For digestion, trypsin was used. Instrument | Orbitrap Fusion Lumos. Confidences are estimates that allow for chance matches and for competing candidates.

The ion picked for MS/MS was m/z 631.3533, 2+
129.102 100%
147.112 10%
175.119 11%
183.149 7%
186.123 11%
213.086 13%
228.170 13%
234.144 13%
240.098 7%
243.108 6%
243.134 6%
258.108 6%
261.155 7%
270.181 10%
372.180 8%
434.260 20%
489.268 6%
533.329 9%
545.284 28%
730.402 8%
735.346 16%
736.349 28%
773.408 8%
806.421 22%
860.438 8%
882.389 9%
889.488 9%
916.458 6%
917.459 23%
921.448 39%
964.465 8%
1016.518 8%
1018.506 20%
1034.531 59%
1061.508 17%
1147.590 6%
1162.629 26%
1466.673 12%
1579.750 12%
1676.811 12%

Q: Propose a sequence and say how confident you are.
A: VKLDGSEVSLSK
How sure: confident, 99%

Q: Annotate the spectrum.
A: 147.112: y1+ +K | 234.144: y2+ +S | 434.260: y4+ +SL | 533.329: y5+ +V | 806.421: y8+ +GSE | 921.448: y9+ +D | 1034.531: y10+ +L | 1162.629: y11+ +K | 228.170: b2+ +VK | 129.102: y1-H2O+ | 1016.518: y10-H2O+

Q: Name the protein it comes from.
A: Complement component 1 Q subcomponent-binding protein, mitochondrial (g.12565, A0A1B6GSV1, Cuerna arida), residues 106 to 117.

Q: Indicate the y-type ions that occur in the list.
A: y1, y2, y4, y5, y8, y9, y10 and y11.

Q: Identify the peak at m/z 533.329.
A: The annotation at m/z 533.329 is y5+, which stands for the last 5 residues (VSLSK), charge 1+.